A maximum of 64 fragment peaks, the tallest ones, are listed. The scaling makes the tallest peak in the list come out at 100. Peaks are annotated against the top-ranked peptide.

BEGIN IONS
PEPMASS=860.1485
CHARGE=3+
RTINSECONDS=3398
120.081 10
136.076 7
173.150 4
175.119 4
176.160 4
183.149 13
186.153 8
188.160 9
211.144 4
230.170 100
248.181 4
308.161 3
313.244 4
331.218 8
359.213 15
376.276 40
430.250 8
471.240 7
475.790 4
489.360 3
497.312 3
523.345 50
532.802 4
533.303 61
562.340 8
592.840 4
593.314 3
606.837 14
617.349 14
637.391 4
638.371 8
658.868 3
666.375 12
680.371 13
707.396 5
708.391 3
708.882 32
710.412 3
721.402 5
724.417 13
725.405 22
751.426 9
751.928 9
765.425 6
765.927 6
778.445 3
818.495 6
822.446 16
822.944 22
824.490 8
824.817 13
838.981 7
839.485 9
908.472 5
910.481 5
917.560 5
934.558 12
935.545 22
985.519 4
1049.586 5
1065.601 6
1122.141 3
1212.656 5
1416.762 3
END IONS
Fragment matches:
y1: 376.28
y2: 523.35
y3: 638.37
y4: 725.41
y6: 935.55
y7: 1049.59
b1: 359.21
b2: 430.25
b3: 593.31
b4^2: 475.79
b5: 1065.60
b5^2: 533.30
b6^2: 606.84
b7^2: 680.37
b8: 1416.76
b8^2: 708.88
b9^2: 765.43
b10^2: 822.45
y4-H2O: 707.40
a1: 331.22
internal PI-CO: 183.15
internal PI: 211.14
imm. F: 120.08
imm. Y: 136.08
whole tag: 230.17
b9^2 iso1: 765.93
b10^2 iso1: 822.94
Putative IDs:
- (tmt)-EAYK(tmt)DFFGINPISN(deam)FK(tmt) (confidence 95%)
PTMs: a TMT 6/10/11-plex tag on the N-terminus, a TMT 6/10/11-plex tag on K4, deamidation on N14 and a TMT 6/10/11-plex tag on K16
Source protein: Sarcalumenin (Srl, Q7TQ48)
Protein positions: 398-413
Precursor neutral mass: 2577.424 Da

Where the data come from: Taxon: Mus musculus. Experimental condition: strain: C57BL/6 background; material: tibialis anterior muscle; health: mixed: healthy and Duchenne muscular dystrophy models; time: 16 weeks of age; multiplexed genotypes: wild type, mdx, mdx52 (3 mice each); fraction: IEF fraction 47. Protease: trypsin. Note that the data were acquired on Q Exactive with HCD fragmentation.